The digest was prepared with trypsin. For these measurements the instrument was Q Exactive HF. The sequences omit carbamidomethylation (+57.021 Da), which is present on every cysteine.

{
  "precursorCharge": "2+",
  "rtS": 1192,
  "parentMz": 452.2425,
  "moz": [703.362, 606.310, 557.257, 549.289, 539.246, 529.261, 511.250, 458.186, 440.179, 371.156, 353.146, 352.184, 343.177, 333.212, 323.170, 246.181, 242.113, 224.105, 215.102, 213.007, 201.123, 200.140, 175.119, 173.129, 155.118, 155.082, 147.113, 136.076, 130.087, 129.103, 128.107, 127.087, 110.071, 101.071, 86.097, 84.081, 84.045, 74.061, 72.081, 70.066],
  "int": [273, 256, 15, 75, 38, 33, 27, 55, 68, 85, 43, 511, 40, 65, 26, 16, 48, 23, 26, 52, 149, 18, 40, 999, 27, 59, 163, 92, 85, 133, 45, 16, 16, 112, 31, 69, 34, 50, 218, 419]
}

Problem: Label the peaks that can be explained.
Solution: 147.113 (y1 +K) | 246.181 (y2 +V) | 333.212 (y3 +S) | 549.289 (y5 +SE) | 606.310 (y6 +G) | 703.362 (y7 +P) | 352.184 (y7²⁺) | 201.123 (b2 +TV) | 129.103 (y1-H2O) | 130.087 (y1-NH3) | 343.177 (y7-H2O²⁺) | 74.061 (a1) | 173.129 (a2) | 127.087 (internal-PG-CO) | 155.082 (internal-PG) | 224.105 (internal-PGS-H2O) | 242.113 (internal-PGS) | 371.156 (internal-PGSE) | 458.186 (internal-PGSES) | 557.257 (internal-PGSESV) | 70.066 (immonium P) | 72.081 (immonium V) | 84.045 (immonium E-H2O) | 84.081 (immonium K-NH3)

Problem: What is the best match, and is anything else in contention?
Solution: TVPGSESVK (prob. 0.99)

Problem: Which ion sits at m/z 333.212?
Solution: m/z 333.212 is identified as y3, representing the last 3 residues (SVK), charge 1+.

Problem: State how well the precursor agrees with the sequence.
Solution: The deviation from the calculated m/z of 452.2427 is -0.5 ppm.